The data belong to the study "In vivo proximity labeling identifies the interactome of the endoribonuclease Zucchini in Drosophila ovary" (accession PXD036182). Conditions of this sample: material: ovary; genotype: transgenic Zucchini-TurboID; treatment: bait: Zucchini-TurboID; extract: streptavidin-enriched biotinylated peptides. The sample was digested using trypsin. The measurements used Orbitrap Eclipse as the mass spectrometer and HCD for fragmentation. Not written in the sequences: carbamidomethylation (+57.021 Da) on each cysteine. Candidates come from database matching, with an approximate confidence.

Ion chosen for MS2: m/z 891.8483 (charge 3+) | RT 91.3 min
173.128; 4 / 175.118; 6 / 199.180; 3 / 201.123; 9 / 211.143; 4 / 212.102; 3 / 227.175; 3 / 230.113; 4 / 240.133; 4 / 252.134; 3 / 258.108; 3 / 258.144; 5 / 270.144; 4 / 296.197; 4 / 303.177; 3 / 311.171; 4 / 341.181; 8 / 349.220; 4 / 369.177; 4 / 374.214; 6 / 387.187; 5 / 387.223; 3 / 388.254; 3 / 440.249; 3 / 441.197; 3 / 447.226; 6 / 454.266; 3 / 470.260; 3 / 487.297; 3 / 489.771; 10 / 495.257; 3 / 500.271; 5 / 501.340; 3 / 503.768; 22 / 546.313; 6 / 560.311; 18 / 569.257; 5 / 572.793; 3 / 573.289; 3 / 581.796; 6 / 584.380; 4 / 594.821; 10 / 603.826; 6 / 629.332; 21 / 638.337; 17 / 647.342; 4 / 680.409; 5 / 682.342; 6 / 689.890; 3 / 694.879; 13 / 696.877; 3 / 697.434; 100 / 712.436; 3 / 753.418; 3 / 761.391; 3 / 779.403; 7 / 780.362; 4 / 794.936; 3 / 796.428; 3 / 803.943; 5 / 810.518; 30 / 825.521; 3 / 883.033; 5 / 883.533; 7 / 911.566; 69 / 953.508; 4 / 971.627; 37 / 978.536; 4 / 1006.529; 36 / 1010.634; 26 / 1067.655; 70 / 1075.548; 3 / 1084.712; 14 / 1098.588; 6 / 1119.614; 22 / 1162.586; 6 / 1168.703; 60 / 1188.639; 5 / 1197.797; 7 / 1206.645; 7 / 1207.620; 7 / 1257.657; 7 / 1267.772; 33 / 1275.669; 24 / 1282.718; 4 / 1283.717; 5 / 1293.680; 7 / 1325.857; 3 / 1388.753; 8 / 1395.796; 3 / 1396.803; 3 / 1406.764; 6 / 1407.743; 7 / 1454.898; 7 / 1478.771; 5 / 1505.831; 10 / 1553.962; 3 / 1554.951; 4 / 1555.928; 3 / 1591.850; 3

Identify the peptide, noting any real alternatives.
ILDNHSVNLISSIVTGVTIPLLAQR - secure

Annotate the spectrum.
int(IS-CO) (173.128); y1 (175.118); a2 (199.180); int(IS) (201.123); int(IP) (211.143); b2 (227.175); int(VTG-H2O) (240.133); int(VTG) (258.144); y2 (303.177); y6++ (349.220); y3 (374.214); int(SSIV) (387.223); b8++ (447.226); y4 (487.297); b9-NH3++ (495.257); b9++ (503.768); b10++ (560.311); b11-H2O++ (594.821); b11++ (603.826); b12-H2O++ (638.337); b12++ (647.342); y6-NH3 (680.409); b13-H2O++ (694.879); y6 (697.434); b14++ (753.418); b7-H2O (761.391); b7 (779.403); b15-H2O++ (794.936); b15++ (803.943); y7 (810.518); y8 (911.566); a9 (978.536); b9 (1006.529); y9 (1010.634); y10 (1067.655); b10 (1119.614); y11 (1168.703); b11-H2O (1188.639); b11 (1206.645); y12 (1267.772); b12-H2O (1275.669); b12 (1293.680); b13-H2O (1388.753); b13 (1406.764); b14 (1505.831)

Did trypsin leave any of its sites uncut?
None present.

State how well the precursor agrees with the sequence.
Compared with the calculated m/z (891.8481), the error amounts to +0.2 ppm.

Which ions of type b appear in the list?
b2, b7, b8, b9, b10, b11, b12, b13, b14 and b15.